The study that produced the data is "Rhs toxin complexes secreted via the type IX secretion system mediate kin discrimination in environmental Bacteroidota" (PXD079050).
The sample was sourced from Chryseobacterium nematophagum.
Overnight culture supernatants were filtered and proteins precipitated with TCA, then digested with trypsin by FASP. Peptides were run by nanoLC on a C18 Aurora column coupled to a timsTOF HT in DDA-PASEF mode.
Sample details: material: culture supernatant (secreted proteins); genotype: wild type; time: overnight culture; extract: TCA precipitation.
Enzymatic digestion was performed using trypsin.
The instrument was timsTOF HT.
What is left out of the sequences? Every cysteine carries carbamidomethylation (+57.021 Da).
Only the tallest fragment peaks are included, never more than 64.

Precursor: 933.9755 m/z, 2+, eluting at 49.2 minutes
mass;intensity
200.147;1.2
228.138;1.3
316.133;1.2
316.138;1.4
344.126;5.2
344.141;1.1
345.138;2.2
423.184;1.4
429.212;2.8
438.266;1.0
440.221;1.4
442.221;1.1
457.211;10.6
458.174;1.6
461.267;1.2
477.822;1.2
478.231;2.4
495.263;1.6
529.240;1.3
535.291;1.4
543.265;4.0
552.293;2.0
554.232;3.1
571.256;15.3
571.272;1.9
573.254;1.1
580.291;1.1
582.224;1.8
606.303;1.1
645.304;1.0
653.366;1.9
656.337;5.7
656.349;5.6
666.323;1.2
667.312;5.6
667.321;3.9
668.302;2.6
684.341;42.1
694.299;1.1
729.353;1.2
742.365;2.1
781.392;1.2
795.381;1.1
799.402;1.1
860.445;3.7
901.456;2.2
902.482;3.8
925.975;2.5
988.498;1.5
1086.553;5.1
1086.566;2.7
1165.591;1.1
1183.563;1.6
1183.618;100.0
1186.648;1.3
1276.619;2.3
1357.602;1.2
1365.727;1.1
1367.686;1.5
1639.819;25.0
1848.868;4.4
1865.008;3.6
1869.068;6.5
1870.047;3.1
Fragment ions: 228.14 is b2+, 344.13 is PDM internal, 423.18 is b4-NH3+, 440.22 is b4+, 457.21 is LPDM internal, 495.26 is y9++, 543.27 is a5+, 554.23 is b5-NH3+, 571.26 is b5+, 656.35 is a6+, 666.32 is b6-H2O+, 667.31 is b6-NH3+, 684.34 is b6+, 781.39 is b7+, 860.45 is b8-H2O+, 902.48 is y8+, 1086.57 is y10+, 1165.59 is y11-H2O+, 1183.62 is y11+, 1639.82 is y15+
Top candidate: NLPDMIPPSPSVNNLMK (highly likely, 90%)
Modified residues: none
Molecular formula: C81H135N21O25S2
Monoisotopic mass: 1865.9379 Da
Error: -0.8 ppm
Intensity explained: 73%
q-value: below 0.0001
Protein's organism: Chryseobacterium nematophagum
Precursor neutral mass: 1865.936 Da